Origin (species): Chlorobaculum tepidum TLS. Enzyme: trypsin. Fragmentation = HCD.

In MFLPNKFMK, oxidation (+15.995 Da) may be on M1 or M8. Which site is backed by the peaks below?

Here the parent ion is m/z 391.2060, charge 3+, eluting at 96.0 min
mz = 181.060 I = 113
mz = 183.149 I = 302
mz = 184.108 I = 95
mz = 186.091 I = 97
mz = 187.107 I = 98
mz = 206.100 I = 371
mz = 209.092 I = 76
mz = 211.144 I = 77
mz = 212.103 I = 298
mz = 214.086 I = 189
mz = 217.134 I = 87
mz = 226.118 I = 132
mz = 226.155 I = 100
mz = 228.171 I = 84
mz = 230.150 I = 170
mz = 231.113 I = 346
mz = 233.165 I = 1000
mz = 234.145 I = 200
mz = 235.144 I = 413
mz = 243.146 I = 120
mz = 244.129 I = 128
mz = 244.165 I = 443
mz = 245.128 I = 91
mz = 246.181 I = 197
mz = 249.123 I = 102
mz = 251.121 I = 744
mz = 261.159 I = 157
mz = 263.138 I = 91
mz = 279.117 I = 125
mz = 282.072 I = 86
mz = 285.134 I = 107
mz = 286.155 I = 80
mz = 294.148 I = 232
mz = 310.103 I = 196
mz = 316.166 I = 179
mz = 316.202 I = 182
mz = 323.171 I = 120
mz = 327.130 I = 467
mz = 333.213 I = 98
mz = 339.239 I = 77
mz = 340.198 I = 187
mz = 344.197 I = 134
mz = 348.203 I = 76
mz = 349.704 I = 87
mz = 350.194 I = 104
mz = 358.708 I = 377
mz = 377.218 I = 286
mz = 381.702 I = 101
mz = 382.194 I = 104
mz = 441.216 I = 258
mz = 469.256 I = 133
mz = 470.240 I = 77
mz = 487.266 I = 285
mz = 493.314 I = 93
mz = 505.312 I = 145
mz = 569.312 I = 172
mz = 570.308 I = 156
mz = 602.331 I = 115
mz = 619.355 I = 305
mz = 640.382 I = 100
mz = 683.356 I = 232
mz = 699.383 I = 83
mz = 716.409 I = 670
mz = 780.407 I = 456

Result: site M8, MFLPNKFM[Oxidation]K. The ion evidence from y3 at 441.216, y5 at 683.356 and y6 at 780.407 matches a modified M8 and not a modification on M1.

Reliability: 99%
Peak assignments:
mz,ion
251.121,a2
716.409,y6-64
780.407,y6
619.355,y5-64
377.218,y3-64
441.216,y3
683.356,y5
294.148,y2
569.312,y4
230.150,y2-64
505.312,y4-64
279.117,b2
382.194,y6-17^2+
Probable co-eluting peptide: KPLPGFTVVSK (3+, m/z 391.57): b2 226.155, y2 234.145, y3 333.213, b3 339.239, b5 493.314, b6 640.382